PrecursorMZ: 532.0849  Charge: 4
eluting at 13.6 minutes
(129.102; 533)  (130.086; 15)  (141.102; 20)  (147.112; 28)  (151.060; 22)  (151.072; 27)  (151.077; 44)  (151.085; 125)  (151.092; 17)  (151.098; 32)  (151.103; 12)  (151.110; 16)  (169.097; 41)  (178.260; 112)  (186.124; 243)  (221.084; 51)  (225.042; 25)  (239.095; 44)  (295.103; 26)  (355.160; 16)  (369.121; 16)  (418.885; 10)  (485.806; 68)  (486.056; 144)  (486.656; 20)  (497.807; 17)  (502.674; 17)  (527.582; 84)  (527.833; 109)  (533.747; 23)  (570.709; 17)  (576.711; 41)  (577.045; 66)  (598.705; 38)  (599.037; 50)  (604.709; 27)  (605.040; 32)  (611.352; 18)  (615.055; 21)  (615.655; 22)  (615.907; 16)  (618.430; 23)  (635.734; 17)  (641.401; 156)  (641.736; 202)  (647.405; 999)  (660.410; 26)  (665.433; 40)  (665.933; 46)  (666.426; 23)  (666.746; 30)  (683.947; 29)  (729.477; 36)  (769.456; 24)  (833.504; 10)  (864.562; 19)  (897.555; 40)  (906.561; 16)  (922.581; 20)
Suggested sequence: GKPDAAKKGVVKAEKSKKKK, probability 90%
PTMs: none
Molecular formula: C94H173N29O26
Bonds covered: 7 of 19
From protein: High mobility group protein B1 (HMGB1, P09429)
Residues: 166-185
Organism: Homo sapiens
Neutral mass: 2124.310 Da
Peaks accounted for: 129.102 is y1-H2O, 130.086 is y1-NH3, 147.112 is y1, 169.097 is b2-NH3, 186.124 is b2, 355.160 is internal PDAA, 485.806 is y18++++, 486.056 is y18++++ isotope, 486.656 is y13+++, 527.582 is precursor-H2O++++, 527.833 is precursor-NH3++++, 576.711 is y16+++, 577.045 is y16+++ isotope, 611.352 is internal PDAAKK, 615.055 is y17+++, 618.430 is y5, 647.405 is y18+++, 660.410 is b19+++, 665.433 is y12++, 665.933 is y12++ isotope, 729.477 is y13++, 864.562 is y16++

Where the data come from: The sample derives from Homo sapiens. The peptides went into the measurement without being digested by a protease. Spectra were acquired by HCD fragmentation; the instrument was Orbitrap Fusion Lumos.